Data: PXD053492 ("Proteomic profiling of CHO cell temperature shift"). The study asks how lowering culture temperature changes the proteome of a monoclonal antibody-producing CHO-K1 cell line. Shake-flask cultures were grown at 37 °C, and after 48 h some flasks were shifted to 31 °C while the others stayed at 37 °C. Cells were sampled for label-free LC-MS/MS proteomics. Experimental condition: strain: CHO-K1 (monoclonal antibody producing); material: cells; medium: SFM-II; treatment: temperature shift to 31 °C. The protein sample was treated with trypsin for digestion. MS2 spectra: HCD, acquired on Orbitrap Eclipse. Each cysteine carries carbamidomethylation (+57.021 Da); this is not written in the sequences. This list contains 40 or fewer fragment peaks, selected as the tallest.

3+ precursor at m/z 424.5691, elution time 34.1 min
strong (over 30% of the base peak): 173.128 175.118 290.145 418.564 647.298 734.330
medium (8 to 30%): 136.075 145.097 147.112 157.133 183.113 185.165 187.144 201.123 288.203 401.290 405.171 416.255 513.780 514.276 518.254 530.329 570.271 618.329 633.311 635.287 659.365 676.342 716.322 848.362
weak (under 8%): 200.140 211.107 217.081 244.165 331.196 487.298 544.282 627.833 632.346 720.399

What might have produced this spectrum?
QVQEKEELLR (high)

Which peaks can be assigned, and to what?
ion	m/z
y1	175.12
y2	288.20
y3	401.29
y4	530.33
y5	659.37
y8-18^2	513.78
y8-17^2	514.28
b2-17	211.11
a2	200.14
precursor-18^3	418.56
Probable second peptide in the scan: LSELDDR, charge 2, m/z 424.21; its peaks: b2 201.12, y2 290.15, y3 405.17, y4 518.25, y5 647.30, y6 734.33